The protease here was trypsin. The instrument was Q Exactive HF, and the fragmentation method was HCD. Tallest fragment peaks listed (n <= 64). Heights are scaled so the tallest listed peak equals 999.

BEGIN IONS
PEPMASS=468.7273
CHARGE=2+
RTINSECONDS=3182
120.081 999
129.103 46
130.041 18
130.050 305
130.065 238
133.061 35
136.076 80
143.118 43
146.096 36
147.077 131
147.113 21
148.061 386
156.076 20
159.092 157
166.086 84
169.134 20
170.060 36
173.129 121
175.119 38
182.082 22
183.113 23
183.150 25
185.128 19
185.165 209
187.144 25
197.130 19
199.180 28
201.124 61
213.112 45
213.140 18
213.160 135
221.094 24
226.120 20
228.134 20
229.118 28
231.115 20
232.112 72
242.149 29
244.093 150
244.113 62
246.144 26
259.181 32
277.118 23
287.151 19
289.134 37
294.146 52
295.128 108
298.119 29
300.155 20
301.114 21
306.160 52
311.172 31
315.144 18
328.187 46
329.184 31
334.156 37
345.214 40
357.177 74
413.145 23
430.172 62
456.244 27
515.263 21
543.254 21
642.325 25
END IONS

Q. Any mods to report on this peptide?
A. No reportable modification.

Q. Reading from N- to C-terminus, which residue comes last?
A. Glutamate, written E.

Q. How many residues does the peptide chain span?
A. Its length is 7 residues.

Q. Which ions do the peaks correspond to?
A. 120.081 = imm(F); 130.050 = y1-H2O; 148.061 = y1; 159.092 = imm(W); 185.165 = a2; 201.124 = internal LD-CO; 213.160 = b2; 229.118 = internal LD; 244.093 = internal DQ; 277.118 = y2-H2O; 287.151 = internal QW-CO; 295.128 = y2; 306.160 = internal WF-CO; 315.144 = internal QW; 328.187 = b3; 334.156 = internal WF; 357.177 = internal LDQ; 430.172 = internal DQW; 456.244 = b4; 543.254 = internal LDQW; 642.325 = b5

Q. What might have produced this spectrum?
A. VLDQWFE (fairly confident, 95%)

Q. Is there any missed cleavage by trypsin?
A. Zero missed sites.

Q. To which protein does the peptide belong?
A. Pyridine nucleotide-disulfide oxidoreductase domain-containing protein 2 (Pyroxd2, B9EIT1), residues 230 to 236.

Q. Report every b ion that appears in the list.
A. b2, b3, b4 and b5.